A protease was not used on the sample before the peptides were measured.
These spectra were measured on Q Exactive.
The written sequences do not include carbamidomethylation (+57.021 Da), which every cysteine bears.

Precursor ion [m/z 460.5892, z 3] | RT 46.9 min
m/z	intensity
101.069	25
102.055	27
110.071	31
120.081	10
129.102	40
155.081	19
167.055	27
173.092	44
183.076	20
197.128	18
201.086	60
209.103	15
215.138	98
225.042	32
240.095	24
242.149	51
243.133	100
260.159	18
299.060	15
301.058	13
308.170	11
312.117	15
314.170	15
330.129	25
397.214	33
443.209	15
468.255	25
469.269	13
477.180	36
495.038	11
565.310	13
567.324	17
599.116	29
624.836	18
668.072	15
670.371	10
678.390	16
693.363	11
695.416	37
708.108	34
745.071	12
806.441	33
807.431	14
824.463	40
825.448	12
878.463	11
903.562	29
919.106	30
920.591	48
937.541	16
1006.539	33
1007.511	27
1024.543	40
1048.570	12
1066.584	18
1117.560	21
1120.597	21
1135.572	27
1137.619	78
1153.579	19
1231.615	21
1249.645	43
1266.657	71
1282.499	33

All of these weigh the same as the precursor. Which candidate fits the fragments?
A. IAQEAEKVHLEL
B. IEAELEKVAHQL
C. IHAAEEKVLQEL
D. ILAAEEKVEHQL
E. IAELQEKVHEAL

Pick B, IEAELEKVAHQL. Count of matched b and y ions: 3 for A, 16 for B, 4 for C, 6 for D and 6 for E.

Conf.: confident, 99%
Annotated peaks: 101.069: imm Q, 102.055: imm E, 110.071: imm H, 173.092: int(EA-CO), 183.076: int(EA-H2O), 201.086: int(EA), 209.103: int(AH), 215.138: a2+, 242.149: y2-H2O+, 243.133: b2+, 260.159: y2+, 308.170: int(VAH), 312.117: int(EAE-H2O), 314.170: b3+, 330.129: int(EAE), 397.214: y3+, 443.209: b4+, 468.255: y4+, 469.269: y8++, 567.324: y5+, 624.836: b11++, 678.390: y6-NH3+, 695.416: y6+, 806.441: y7-H2O+, 807.431: y7-NH3+, 824.463: y7+, 937.541: y8+, 1048.570: y9-H2O+, 1066.584: y9+, 1120.597: b10+, 1137.619: y10+, 1231.615: b11-NH3+, 1249.645: y11-NH3+, 1266.657: y11+